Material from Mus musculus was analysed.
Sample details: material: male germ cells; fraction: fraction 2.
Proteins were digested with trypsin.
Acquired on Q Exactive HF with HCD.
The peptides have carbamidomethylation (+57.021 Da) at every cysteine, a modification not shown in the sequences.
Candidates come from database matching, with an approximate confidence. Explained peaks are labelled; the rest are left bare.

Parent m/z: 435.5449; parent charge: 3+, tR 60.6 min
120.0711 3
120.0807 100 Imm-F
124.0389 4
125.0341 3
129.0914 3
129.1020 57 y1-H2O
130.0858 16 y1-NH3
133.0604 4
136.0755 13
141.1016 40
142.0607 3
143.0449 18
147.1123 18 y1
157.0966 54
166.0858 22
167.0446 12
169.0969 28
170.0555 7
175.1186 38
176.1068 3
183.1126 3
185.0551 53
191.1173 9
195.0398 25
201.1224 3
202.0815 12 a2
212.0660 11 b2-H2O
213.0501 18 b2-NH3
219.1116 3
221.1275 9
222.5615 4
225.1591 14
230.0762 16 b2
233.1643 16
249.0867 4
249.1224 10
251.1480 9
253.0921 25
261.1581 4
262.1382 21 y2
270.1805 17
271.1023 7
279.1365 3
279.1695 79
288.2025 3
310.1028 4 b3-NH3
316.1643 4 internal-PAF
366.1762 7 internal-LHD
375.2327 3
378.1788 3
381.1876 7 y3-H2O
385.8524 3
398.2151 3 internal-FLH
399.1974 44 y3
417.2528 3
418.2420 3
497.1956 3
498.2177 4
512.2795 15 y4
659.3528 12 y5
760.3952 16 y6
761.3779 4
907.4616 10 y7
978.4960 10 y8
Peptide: DNPAFTFLHDK (99%)
Explained intensity: 41% | Bonds covered: 9 of 10 | Taxon: Mus musculus | Order not shown by the fragments: D1-N2